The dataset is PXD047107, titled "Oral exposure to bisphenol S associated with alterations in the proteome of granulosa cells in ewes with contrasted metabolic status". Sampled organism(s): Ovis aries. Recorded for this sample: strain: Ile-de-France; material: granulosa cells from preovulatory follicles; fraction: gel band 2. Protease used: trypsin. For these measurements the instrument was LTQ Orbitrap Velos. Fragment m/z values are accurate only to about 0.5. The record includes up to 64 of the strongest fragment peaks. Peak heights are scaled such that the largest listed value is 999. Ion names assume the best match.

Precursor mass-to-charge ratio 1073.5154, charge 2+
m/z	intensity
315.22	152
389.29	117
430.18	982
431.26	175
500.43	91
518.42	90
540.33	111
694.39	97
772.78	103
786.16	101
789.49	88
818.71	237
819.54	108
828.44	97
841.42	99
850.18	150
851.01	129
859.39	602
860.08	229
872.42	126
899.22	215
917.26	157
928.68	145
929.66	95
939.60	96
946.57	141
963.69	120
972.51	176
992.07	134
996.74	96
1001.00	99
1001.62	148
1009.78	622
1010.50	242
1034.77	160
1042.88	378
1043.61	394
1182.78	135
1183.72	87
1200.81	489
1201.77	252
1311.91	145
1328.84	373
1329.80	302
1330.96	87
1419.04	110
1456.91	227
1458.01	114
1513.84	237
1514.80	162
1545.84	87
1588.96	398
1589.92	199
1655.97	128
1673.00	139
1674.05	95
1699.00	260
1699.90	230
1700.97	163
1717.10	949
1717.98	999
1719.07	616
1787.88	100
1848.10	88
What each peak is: b2 (315.22) | b3 (430.18) | b3 isotope (431.26) | y5 (540.33) | b6 (818.71) | b6 isotope (819.54) | y16^2 (859.39) | b7-H2O (928.68) | y9 (939.60) | b7 (946.57) | y10 (996.74) | y18^2 (1009.78) | y12-H2O (1182.78) | y12-H2O isotope (1183.72) | y12 (1200.81) | y12 isotope (1201.77) | y13 (1328.84) | y13 isotope (1329.80) | y14 (1456.91) | y14 isotope (1458.01) | b14-H2O (1588.96) | b14-H2O isotope (1589.92) | y16-H2O (1699.00) | y16-H2O isotope (1699.90) | y16 (1717.10) | y16 isotope (1717.98)
Assignment: KWDPYKQGFGNIATNAEGK plus a sodium ion in place of a proton (+21.982 Da), site not determined, 0.90
Measured neutral mass: 2145.016 Da